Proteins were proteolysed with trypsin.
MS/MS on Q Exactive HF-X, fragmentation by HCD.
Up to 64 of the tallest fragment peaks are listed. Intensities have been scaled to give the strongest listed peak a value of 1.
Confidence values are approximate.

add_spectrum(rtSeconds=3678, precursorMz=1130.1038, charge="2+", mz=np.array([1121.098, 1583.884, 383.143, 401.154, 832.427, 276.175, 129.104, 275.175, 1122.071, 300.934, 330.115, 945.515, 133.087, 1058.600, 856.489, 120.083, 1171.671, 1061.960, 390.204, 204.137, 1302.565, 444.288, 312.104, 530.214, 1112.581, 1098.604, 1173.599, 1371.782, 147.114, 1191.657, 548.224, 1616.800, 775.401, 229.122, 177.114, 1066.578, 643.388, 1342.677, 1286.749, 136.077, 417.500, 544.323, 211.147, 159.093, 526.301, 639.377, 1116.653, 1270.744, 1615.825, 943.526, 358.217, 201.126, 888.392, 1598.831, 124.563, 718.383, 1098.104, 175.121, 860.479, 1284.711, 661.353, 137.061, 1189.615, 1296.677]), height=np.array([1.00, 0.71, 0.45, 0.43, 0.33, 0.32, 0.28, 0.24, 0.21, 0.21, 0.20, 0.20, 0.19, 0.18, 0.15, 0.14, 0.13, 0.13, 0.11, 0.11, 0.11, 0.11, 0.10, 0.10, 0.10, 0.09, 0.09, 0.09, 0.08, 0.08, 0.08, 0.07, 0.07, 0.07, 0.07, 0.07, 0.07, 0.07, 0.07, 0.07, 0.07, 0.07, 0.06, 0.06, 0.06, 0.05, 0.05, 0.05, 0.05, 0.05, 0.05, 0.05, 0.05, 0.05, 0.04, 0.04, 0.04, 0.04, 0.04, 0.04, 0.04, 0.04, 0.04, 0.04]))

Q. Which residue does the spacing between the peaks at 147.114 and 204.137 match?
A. The gap is 57.023, which matches glycine (G), residue mass 57.021.

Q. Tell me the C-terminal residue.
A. It is lysine (K).

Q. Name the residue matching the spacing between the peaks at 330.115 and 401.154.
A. Delta = 71.039; match: alanine (A) (residue mass 71.037).

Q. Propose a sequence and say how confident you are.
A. [Gln->pyro-Glu]-QM[Oxidation]AAFKPDTVILLGGGSALDAGK
Reliability: secure, 99%
Competing matches: none in contention

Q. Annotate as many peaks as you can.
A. 147.114 = y1; 204.137 = y2; 275.175 = y3; 390.204 = y4; 661.353 = y7; 718.383 = y8; 775.401 = y9; 832.427 = y10; 945.515 = y11; 1058.600 = y12; 1171.671 = y13; 1270.744 = y14; 1371.782 = y15; 1583.884 = y17; 856.489 = y18++; 330.115 = b3; 401.154 = b4; 548.224 = b5; 888.392 = b8; 1598.831 = b16; 129.104 = y1-H2O; 312.104 = b3-H2O; 383.143 = b4-H2O; 530.214 = b5-H2O; 1296.677 = b12-H2O; 1098.104 = parent-CH4SO++; 1121.098 = parent-H2O++; 201.126 = TV internal; 229.122 = LD internal; 276.175 = FK internal; 639.377 = PDTVIL internal; 120.083 = imm. F; 1098.604 = parent-CH4SO++ isotope

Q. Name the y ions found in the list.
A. y1, y2, y3, y4, y7, y8, y9, y10, y11, y12, y13, y14, y15, y17 and y18.

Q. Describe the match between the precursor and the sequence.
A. Since the calculated m/z is 1130.0881, the error works out to +13.9 ppm.